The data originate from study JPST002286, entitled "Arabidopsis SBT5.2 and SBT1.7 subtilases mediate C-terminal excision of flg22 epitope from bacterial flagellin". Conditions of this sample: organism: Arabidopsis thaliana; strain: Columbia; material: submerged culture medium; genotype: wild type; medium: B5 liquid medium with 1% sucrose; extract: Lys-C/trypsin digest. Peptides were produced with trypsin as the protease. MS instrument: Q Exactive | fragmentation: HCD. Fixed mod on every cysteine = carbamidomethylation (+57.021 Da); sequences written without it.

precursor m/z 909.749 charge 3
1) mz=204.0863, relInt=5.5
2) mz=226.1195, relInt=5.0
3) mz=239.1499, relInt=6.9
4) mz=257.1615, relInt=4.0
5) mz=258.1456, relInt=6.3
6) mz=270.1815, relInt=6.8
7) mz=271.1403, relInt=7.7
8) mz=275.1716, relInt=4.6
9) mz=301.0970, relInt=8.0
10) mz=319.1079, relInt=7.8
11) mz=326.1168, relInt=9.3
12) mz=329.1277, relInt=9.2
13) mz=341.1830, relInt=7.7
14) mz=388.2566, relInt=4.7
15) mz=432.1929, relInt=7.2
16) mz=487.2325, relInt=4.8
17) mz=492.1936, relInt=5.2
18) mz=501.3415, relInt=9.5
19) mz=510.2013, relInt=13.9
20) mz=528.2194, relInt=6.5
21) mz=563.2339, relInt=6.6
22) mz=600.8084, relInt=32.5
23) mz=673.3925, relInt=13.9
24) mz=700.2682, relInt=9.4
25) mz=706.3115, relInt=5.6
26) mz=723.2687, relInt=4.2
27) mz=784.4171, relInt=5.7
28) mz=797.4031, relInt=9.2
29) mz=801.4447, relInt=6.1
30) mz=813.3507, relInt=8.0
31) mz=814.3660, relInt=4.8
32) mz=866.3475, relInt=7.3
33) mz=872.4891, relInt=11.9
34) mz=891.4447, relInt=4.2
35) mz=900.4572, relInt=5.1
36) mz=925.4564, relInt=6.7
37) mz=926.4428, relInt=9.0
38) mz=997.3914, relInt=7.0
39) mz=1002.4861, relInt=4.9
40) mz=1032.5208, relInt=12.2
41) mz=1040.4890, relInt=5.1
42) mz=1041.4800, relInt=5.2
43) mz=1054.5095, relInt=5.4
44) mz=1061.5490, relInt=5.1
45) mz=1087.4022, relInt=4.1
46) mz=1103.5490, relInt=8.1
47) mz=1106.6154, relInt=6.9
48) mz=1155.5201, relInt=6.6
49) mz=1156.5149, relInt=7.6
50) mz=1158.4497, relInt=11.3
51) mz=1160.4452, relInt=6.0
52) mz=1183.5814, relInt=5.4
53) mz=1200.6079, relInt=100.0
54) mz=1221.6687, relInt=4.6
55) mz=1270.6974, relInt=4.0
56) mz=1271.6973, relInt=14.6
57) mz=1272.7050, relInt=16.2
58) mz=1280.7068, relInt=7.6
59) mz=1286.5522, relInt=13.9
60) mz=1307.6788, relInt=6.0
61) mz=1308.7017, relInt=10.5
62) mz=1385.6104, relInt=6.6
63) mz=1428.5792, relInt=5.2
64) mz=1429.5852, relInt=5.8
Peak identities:
1200.6079,y11
600.8084,y11++
673.3925,y6
1032.5208,y9
872.4891,y8
1158.4497,b10
501.3415,y4
329.1277,internal-PAC
1103.5490,y10
301.0970,b3-H2O
319.1079,b3
271.1403,internal-VNG
432.1929,b4
563.2339,b5
258.1456,y2-NH3
801.4447,y7
1429.5852,b13 iso1
784.4171,y7-NH3
1183.5814,y11-NH3
1428.5792,b13
492.1936,internal-SCLM
388.2566,y3
275.1716,y2
723.2687,b6
1087.4022,b9
257.1615,y2-H2O
Candidate sequences:
- ASCLMCSYNAVNGVPACAQGDLLQK (0.99)
Modifications: only the fixed ones
Chemical formula: C112H183N33O38S4
Precursor neutral mass: 2726.225 Da
Stretches of unproven order: A1-C3, S7-N9, V11-G13, G20-D21, Q24-K25